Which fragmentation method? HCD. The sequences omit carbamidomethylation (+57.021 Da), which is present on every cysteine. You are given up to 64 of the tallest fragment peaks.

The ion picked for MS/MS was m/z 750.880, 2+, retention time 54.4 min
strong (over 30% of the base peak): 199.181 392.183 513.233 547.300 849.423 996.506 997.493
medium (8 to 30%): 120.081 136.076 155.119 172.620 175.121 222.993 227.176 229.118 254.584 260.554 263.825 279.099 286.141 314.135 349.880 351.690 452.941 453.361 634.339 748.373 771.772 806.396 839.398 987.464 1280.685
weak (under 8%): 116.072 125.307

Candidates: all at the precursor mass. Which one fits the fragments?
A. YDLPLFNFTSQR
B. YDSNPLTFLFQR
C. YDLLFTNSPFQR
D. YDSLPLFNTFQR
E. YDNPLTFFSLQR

C
Tally of matched b and y ions: 3 for A, 2 for B, 8 for C, 2 for D and 2 for E.

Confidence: very high
Assigned peaks: 120.081 imm(F) | 136.076 imm(Y) | 175.121 y1 | 199.181 internal LL-CO | 227.176 internal LL | 229.118 internal DL | 279.099 b2 | 392.183 b3 | 547.300 y4 | 634.339 y5 | 748.373 y6 | 849.423 y7 | 996.506 y8